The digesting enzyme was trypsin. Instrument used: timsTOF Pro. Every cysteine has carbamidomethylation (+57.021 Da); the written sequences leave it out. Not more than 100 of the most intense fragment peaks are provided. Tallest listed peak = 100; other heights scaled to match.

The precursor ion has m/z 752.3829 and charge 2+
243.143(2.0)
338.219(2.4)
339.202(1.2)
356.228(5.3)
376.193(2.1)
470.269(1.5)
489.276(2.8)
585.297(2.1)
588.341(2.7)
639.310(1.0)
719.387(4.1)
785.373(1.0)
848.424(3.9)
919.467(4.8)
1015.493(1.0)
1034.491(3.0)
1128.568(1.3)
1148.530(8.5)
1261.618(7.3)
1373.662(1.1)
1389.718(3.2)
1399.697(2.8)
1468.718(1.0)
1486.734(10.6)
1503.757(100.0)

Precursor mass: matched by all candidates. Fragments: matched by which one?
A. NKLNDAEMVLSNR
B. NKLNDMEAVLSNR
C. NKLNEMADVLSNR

Selected: A, NKLNDAEMVLSNR. Matched b and y ions: 17 for A, 14 for B and 12 for C.

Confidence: high
Marked peaks: 376.193 [y3]; 489.276 [y4]; 588.341 [y5]; 719.387 [y6]; 848.424 [y7]; 919.467 [y8]; 1034.491 [y9]; 1148.530 [y10]; 1261.618 [y11]; 1389.718 [y12]; 243.143 [b2]; 356.228 [b3]; 470.269 [b4]; 585.297 [b5]; 785.373 [b7]; 1015.493 [b9]; 1128.568 [b10]; 338.219 [b3-H2O]; 339.202 [b3-NH3]; 639.310 [b6-NH3]; 1503.757 [parent]